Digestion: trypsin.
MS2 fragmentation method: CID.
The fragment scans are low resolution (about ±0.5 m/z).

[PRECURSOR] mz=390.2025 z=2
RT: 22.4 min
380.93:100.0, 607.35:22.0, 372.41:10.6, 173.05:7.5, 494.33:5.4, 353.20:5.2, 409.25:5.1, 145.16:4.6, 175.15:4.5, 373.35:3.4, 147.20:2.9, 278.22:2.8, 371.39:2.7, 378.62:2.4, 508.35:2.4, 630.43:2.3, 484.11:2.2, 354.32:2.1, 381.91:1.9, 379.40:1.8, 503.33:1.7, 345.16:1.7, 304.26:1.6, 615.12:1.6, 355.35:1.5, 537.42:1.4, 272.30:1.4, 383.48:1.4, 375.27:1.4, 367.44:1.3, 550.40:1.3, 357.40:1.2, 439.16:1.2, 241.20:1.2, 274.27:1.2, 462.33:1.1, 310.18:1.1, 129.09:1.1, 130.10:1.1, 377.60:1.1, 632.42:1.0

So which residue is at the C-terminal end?
Methionine (M)

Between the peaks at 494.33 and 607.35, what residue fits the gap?
Gap: 113.02 | Match: leucine or isoleucine (L/I) | Residue mass: 113.08

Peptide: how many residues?
Residue count: 7.

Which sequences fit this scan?
TAIDTKM
Confidence in the match: almost certain

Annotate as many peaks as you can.
278.22 = y2, 494.33 = y4, 607.35 = y5, 173.05 = b2, 630.43 = b6, 145.16 = a2, 380.93 = prec-H2O++

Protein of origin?
Amino acid transporter (A0A8W8MCM7), residues 562 to 568 (other genes whose proteins hold it: 1).

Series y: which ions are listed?
y2, y4 and y5.

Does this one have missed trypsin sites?
The peptide has 1, after K6.

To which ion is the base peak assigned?
The m/z 380.93 peak is prec-H2O++, meaning the whole peptide after loss of water.